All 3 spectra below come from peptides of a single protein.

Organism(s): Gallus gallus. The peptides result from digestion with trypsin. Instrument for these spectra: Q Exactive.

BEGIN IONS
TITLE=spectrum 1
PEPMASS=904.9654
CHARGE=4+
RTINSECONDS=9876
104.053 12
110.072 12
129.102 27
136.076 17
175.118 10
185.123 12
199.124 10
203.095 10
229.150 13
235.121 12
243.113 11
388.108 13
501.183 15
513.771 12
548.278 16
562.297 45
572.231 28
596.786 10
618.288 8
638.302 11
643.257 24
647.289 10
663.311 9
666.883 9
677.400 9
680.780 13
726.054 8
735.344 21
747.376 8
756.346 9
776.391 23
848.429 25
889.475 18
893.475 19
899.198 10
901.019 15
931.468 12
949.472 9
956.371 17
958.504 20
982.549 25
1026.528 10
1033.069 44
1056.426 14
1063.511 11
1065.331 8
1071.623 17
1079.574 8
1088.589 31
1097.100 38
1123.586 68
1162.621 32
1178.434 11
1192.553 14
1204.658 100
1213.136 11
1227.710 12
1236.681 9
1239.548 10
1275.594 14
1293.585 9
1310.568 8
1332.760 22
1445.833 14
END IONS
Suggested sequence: IASHYYITNETMQTYNQLLKPTLSEIELFR
Estimated probability: 0.99
Peak assignments:
ion	m/z
y1	175.12
y5	677.40
y7	893.48
y10	1204.66
y11	1332.76
y11++	666.88
y12	1445.83
y15++	901.02
y16++	982.55
y17++	1033.07
y18++	1097.10
y19++	1162.62
y20++	1213.14
b6	735.34
b7	848.43
b8	949.47
b9	1063.51
b10	1192.55
b10++	596.79
y18-NH3++	1088.59
b8-H2O	931.47
b11-H2O	1275.59
b11-H2O++	638.30
imm. M	104.05
imm. H	110.07
imm. Y	136.08
Likely also present: TTC(+45.99)DAHQLC(+45.99)IISVLPHILDTGASGR, charge 3, m/z 905.10; its peaks: y6 548.28, y8 776.39, y9 889.48, y10 1026.53, y11 1123.59

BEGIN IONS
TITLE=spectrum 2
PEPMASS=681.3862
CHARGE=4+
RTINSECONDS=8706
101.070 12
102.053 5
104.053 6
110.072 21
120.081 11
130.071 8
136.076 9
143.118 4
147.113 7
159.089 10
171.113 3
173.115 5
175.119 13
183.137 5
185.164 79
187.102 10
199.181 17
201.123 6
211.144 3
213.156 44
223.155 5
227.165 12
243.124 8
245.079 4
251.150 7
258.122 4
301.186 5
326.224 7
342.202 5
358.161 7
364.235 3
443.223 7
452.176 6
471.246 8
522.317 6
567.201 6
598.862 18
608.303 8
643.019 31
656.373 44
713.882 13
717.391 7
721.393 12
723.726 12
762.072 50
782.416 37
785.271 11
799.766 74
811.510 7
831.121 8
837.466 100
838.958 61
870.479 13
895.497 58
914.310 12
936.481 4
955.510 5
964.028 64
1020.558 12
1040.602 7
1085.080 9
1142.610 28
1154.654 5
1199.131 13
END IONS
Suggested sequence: LVILDEIHLLHDDRGPVLESLVAR
Estimated probability: 0.99
Peak assignments:
ion	m/z
y1	175.12
y3++	173.12
y10	1040.60
y11++	598.86
y12++	656.37
y13++	713.88
y14++	782.42
y15++	838.96
y16++	895.50
y17++	964.03
y17+++	643.02
y18++	1020.56
y19++	1085.08
y19+++	723.73
y20++	1142.61
y20+++	762.07
y21++	1199.13
y21+++	799.77
y22+++	837.47
b2	213.16
b15++	870.48
y17-NH3++	955.51
a2	185.16
VA-CO internal	143.12
VA internal	171.11
SL internal	201.12
IH-CO internal	223.16
IH internal	251.15
ILD internal	342.20
LDE internal	358.16
IHL internal	364.24
ILDE internal	471.25
imm. H	110.07

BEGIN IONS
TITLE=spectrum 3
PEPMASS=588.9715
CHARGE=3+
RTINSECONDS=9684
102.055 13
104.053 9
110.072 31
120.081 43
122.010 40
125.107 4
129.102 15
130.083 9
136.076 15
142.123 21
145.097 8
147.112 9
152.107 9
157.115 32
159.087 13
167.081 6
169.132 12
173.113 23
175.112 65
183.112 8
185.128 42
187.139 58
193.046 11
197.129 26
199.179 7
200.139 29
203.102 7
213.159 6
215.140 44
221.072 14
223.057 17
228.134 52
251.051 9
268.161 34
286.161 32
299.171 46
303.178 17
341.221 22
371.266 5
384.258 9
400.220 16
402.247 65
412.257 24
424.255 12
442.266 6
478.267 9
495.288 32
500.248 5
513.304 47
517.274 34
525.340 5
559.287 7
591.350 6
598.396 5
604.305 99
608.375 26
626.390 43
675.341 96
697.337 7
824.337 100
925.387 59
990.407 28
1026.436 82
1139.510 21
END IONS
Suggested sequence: LTAINILTTC(+45.99)ASDVQR
Estimated probability: 0.98
Peak assignments:
ion	m/z
y2	303.18
y3	402.25
y4	517.27
y5	604.31
y6	675.34
y7	824.34
y8	925.39
y9	1026.44
y10	1139.51
b2	215.14
b5	513.30
b6	626.39
y4-NH3	500.25
b2-H2O	197.13
b5-H2O	495.29
b6-H2O	608.38
a6	598.40
AI internal	185.13
IN-CO internal	200.14
TT internal	203.10
TC(+45.99)-CO internal	223.06
IN internal	228.13
TC(+45.99) internal	251.05
AIN internal	299.17
INI internal	341.22
TAIN internal	400.22
AINI internal	412.26
NILT internal	442.27

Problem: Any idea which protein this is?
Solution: Activating signal cointegrator 1 complex subunit 3 (SNRNP200, A0A8V0Z655).